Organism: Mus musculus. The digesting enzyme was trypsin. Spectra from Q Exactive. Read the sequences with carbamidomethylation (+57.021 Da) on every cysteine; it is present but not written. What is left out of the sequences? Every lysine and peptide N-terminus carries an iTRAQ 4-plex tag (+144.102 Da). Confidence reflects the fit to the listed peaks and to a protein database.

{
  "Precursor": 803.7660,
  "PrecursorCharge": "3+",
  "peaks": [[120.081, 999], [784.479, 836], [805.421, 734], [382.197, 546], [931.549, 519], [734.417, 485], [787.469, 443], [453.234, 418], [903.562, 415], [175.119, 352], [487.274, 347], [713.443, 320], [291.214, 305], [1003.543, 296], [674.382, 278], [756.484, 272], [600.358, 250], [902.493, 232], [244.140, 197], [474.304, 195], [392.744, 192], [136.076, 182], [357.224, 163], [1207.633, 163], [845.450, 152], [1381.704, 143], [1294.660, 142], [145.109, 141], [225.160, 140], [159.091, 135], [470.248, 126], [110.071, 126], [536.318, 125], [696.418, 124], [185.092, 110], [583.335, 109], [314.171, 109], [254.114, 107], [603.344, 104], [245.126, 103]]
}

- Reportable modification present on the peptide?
  No modifications to list.

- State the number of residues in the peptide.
  21 residues long.

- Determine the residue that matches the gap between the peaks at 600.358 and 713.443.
  The match is leucine or isoleucine (L/I): gap 113.085, residue mass 113.084.

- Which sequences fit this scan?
  RADILAFPSSGFTDLAEIVSR, probability 99%

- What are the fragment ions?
  imm(F) = 120.081; tag ion = 145.109; y1 = 175.119; int PS = 185.092; b3^2 = 244.140; y2-NH3 = 245.126; int LAE = 314.171; b5^2 = 357.224; b6^2 = 392.744; b3-NH3 = 470.248; y4 = 474.304; b3 = 487.274; b4-NH3 = 583.335; b4 = 600.358; y5 = 603.344; y6 = 674.382; b5-NH3 = 696.418; b5 = 713.443; a6 = 756.484; b6 = 784.479; y7 = 787.469; y8 = 902.493; b7 = 931.549; y9 = 1003.543; y11 = 1207.633; y12 = 1294.660; y13 = 1381.704

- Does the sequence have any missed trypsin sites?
  1 left uncut: after R1.

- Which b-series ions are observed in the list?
  b3, b4, b5, b6 and b7.

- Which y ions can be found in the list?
  y1, y4, y5, y6, y7, y8, y9, y11, y12 and y13.

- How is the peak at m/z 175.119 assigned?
  The peak at m/z 175.119 belongs to y1, i.e. the last residue (R), charge 1+.